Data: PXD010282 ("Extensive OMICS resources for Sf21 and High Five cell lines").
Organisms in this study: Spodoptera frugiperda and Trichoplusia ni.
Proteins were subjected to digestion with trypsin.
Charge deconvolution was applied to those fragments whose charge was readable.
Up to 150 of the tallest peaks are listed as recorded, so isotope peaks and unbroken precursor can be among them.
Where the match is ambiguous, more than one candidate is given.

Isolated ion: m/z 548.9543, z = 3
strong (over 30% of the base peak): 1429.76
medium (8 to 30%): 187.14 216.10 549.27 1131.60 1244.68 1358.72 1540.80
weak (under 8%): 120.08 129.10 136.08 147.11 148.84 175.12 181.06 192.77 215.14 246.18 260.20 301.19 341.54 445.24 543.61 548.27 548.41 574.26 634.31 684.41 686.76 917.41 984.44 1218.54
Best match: SQANLLEAQDMIRR
Certainty: 90%
Could also be: none in contention
PTMs: none; Calculated mass: 1643.8413 Da; Precursor error: -0.2 ppm; Bond coverage: 6 of 13; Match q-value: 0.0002; Neutral mass: 1643.841 Da
Peak assignments:
ion	m/z
y1	175.12
b2	216.10
y7^2+	445.24
y9	1131.60
y10	1244.68
y11	1358.72
y12	1429.76
y13-NH3	1540.80